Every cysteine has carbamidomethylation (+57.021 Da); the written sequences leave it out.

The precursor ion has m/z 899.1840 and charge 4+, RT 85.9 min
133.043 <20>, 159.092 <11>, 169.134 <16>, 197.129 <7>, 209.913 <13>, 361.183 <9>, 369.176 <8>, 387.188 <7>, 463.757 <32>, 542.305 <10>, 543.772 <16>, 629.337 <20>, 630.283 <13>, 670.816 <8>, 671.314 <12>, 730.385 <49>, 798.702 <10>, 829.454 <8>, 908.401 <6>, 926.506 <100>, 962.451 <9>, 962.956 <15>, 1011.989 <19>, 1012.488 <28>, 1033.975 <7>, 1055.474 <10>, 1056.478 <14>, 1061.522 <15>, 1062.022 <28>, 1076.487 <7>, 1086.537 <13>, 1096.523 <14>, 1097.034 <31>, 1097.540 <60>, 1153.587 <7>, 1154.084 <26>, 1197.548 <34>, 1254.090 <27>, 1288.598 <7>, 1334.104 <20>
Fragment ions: 542.305: y5, 629.337: y6 +S, 730.385: y7 +T, 829.454: y8 +V, 926.506: y9 +P, 463.757: y9²⁺, 1086.537: y10 +C, 543.772: y10²⁺, 908.401: b9, 1076.487: b11 +PA, 1096.523: b23²⁺, 1197.548: b25²⁺ +SD, 798.702: b25³⁺, 1254.090: b26²⁺ +L, 1334.104: b27²⁺ +C, 169.134: int PV-CO, 197.129: int PV, 133.043: Imm-C(cam), 159.092: Imm-W, 1097.034: b23²⁺ iso1, 1097.540: b23²⁺ iso2
Plausible peptides:
* AAWGQEGAHPAPGLGDGHTQGPVSDLCPVTSAQAPR picked at isotope +1 0.90
Monoisotopic mass: 3591.6913 Da
Intensity explained: 67%
Backbone bonds with an ion: 10 of 35
Protein: Cell division cycle-associated protein 4 (CDCA4, Q9BXL8)
Species: Homo sapiens
Measured neutral mass: 3592.707 Da (M+1 peak)

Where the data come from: The sample was prepared from Homo sapiens. Sample conditions: strain: U2OS; material: cells; method: Q Exactive HF. Proteolytic enzyme: trypsin. Peptides were fragmented with HCD.